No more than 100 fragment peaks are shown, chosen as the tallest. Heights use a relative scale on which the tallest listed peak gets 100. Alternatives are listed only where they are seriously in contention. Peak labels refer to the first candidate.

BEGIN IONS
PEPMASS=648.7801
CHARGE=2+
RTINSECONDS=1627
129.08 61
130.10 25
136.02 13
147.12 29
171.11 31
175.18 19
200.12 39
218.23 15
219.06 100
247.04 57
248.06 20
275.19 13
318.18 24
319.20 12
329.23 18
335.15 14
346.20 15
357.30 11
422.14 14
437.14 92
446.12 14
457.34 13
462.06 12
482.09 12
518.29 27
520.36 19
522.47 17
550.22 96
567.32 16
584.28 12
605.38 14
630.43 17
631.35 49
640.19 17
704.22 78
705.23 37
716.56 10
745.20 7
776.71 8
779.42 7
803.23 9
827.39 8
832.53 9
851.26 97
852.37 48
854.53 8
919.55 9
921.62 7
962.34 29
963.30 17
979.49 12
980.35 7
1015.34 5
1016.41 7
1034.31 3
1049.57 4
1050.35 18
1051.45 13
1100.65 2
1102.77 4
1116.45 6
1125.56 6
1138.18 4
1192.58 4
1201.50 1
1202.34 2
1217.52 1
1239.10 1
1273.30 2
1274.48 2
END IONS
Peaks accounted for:
| m/z | ion |
|---|---|
| 147.12 | y1 |
| 218.23 | y2 |
| 346.20 | y3 |
| 518.29 | y5 |
| 704.22 | y7 |
| 851.26 | y8 |
| 979.49 | y9 |
| 1050.35 | y10 |
| 247.04 | b2 |
| 318.18 | b3 |
| 446.12 | b4 |
| 779.42 | b7 |
| 129.08 | y1-18 |
| 200.12 | y2-18 |
| 329.23 | y3-17 |
| 962.34 | y9-17 |
| 219.06 | a2 |
| 705.23 | y7 13C |
| 852.37 | y8 13C |
| 963.30 | y9-17 13C |
| 980.35 | y9 13C |
| 1051.45 | y10 13C |
Peptide matches: {"DMAQFGEGDQAK": "99%"}
Chemical formula: C53H81N15O21S
Calculated mass: 1295.5452 Da
Error: +0.3 ppm
Matched intensity: 52%
Protein match: Vigilin (hdlbp.S, A0A1L8G4G8)
Organism: Xenopus laevis

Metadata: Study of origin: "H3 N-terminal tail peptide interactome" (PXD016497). Biological source: Xenopus laevis. Recorded for this sample: material: egg extract; extract: biotinylated H3.3 N-terminal tail peptide pull-down, streptavidin beads. Enzyme used for proteolysis: trypsin. Mass spectrometer: Orbitrap Fusion. Fragmentation method: HCD. Fragment tolerance: 0.5 m/z.